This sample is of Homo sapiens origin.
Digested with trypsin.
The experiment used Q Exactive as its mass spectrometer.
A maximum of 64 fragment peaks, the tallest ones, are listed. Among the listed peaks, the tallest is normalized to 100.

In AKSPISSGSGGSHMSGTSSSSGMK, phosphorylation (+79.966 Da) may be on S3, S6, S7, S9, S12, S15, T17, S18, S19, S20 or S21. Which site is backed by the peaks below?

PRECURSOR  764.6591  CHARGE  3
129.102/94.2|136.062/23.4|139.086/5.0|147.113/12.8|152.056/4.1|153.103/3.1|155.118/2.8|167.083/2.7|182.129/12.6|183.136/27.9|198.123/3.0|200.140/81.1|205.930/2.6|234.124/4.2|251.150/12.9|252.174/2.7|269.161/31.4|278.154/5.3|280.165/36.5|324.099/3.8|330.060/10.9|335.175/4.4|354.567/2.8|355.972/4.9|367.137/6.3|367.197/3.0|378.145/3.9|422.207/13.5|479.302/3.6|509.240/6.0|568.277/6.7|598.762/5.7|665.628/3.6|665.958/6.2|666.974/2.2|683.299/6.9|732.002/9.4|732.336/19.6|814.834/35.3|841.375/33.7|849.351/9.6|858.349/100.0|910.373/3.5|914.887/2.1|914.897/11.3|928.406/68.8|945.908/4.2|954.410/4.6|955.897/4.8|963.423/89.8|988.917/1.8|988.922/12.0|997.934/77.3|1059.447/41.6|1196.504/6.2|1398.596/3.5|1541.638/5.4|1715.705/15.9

The evidence from y19^2 at 858.349, y21^2 at 963.423 and y19 at 1715.705 fits S3 and not S6. The fragment evidence, y18^2 at 814.834, y19^2 at 858.349 and y21^2 at 963.423, agrees with S3 but not with S7. Modification at S3 explains y18^2 at 814.834, y19^2 at 858.349 and y21^2 at 963.423; modification at S9 does not. Assigned site S3: AKS[Phospho]PISSGSGGSHMSGTSSSSGMK.

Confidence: 99%
Marked peaks: 858.349 (y19^2); 129.102 (y1-18); 963.423 (y21^2); 200.140 (b2); 997.934 (y22-98^2); 928.406 (y10); 1059.447 (y11); 814.834 (y18^2); 841.375 (y9); 269.161 (b3-98); 732.336 (p-98^3+i); 1715.705 (y19); 422.207 (y4); 147.113 (y1); 182.129 (b2-18); 914.897 (y20^2); 849.351 (y19-18^2); 732.002 (p-98^3); 683.299 (y7); 568.277 (b13-98^2); 367.137 (b3); 1196.504 (y12); 509.240 (y5); 598.762 (y12^2); 1541.638 (y17); 278.154 (y2); 954.410 (y21-18^2); 335.175 (y3); 378.145 (internal S[Phospho]PI); 479.302 (b5-98)